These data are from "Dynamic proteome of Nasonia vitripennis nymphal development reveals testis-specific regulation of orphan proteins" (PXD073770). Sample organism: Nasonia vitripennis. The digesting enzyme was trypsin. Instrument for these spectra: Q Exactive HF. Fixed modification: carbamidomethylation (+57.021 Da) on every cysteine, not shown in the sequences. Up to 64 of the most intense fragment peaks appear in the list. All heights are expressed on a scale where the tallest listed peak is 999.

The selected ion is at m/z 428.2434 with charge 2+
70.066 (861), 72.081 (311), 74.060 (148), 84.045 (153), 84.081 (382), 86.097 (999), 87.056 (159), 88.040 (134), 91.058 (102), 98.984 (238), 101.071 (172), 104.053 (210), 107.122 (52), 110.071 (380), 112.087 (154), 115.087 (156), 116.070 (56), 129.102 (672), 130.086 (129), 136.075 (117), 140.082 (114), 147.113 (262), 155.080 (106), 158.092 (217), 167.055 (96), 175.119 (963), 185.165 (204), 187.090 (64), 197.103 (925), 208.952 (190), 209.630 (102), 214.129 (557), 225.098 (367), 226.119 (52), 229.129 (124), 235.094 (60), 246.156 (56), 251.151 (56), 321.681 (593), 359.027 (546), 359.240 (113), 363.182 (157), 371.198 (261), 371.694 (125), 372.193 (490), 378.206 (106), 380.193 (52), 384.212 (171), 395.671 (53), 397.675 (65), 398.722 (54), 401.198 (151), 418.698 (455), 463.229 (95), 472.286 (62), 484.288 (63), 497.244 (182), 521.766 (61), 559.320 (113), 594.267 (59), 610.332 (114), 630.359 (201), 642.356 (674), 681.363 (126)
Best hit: GRPGEIAR
Estimated probability: 0.98
Modifications: none; Formula: C35H62N14O11; Calculated monoisotopic mass: 854.4722 Da; Matched intensity: 45%; Bond coverage: 4 of 7; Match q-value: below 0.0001; Neutral mass: 854.472 Da
Labelled peaks: 70.066 is imm P | 84.045 is imm E-H2O | 86.097 is imm L/I | 112.087 is imm R-NH3 | 155.080 is int. PG | 158.092 is y1-NH3 | 175.119 is y1 | 197.103 is b2-NH3 | 214.129 is b2 | 229.129 is y2-NH3 | 246.156 is y2 | 321.681 is y6(2+) | 359.240 is y3 | 497.244 is b5 | 610.332 is b6 | 642.356 is y6 | 681.363 is b7